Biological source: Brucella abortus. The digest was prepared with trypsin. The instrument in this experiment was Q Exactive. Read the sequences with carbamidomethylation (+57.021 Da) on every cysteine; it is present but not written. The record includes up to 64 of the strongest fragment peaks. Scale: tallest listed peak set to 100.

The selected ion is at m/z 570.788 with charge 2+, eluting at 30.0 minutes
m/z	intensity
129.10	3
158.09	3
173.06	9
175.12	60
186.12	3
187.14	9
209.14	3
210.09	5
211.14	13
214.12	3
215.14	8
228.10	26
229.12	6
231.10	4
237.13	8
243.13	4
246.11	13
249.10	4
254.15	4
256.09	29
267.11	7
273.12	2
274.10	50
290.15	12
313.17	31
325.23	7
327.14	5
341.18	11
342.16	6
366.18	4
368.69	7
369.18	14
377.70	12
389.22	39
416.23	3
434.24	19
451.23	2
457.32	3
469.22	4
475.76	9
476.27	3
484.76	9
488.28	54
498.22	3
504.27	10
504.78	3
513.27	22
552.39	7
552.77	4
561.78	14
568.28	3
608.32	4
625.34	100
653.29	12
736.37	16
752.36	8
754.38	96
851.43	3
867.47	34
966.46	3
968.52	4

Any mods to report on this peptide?
Nope.

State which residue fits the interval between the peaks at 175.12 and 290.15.
The observed gap, 115.03, agrees with the residue mass of aspartate (D), 115.03.

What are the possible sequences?
DGTLEHVVDR
Certainty: 99%
Alternative assignments: n/a

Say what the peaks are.
| m/z | ion |
|---|---|
| 158.09 | y1-NH3+ |
| 173.06 | b2+ |
| 175.12 | y1+ |
| 187.14 | TL-CO internal |
| 209.14 | HV-CO internal |
| 215.14 | TL internal |
| 237.13 | HV internal |
| 243.13 | LE internal |
| 246.11 | a3+ |
| 249.10 | EH-H2O internal |
| 256.09 | b3-H2O+ |
| 267.11 | EH internal |
| 273.12 | y2-NH3+ |
| 274.10 | b3+ |
| 290.15 | y2+ |
| 313.17 | y5++ |
| 366.18 | EHV internal |
| 368.69 | y6-H2O++ |
| 369.18 | b4-H2O+ |
| 377.70 | y6++ |
| 389.22 | y3+ |
| 434.24 | y7++ |
| 451.23 | HVVD internal |
| 475.76 | y8-H2O++ |
| 484.76 | y8++ |
| 488.28 | y4+ |
| 498.22 | b5-H2O+ |
| 504.27 | y9-H2O++ |
| 513.27 | y9++ |
| 561.78 | parent-H2O++ |
| 608.32 | y5-NH3+ |
| 625.34 | y5+ |
| 653.29 | b6+ |
| 736.37 | y6-H2O+ |
| 752.36 | b7+ |
| 754.38 | y6+ |
| 851.43 | b8+ |
| 867.47 | y7+ |
| 966.46 | b9+ |
| 968.52 | y8+ |

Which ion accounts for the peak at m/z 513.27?
The peak at m/z 513.27 comes from y9++, that is, the last 9 residues (GTLEHVVDR), charge 2+.

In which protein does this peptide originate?
D-isomer specific 2-hydroxyacid dehydrogenase family protein (BruAb1_0005, Q57G06), residues 305 to 314.

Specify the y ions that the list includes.
y1, y2, y3, y4, y5, y6, y7, y8 and y9.

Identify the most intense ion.
At m/z 625.34: y5+, corresponding to the last 5 residues (HVVDR), charge 1+.